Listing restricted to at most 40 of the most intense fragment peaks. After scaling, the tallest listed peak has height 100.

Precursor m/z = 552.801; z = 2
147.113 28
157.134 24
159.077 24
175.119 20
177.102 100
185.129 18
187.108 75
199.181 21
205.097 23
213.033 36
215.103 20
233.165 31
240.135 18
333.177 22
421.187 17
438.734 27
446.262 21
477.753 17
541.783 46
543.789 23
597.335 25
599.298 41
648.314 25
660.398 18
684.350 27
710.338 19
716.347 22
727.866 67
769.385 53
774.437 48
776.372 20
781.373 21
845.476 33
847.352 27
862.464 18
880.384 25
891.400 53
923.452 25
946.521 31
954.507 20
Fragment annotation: y1 (147.113); y3 (333.177); y4 (446.262); y6 (660.398); y7 (774.437); y8 (845.476); y9 (946.521); b2 (159.077); prec-H2O(2+) (543.789)
Top hit: SATANTILGEK (99%)
Mods: none; Theoretical neutral mass: 1103.5823 Da; Share of listed intensity explained: 20%; Bond coverage: 7 of 10; Neutral mass: 1103.587 Da; Stretches of unproven order: S1-A2, T6-I7, G9-E10

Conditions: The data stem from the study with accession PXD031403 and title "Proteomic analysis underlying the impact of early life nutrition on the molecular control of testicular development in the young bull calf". organism=Bos taurus. Protein cleavage by trypsin. Mass spectrometer: Q Exactive. Fragmentation method: HCD.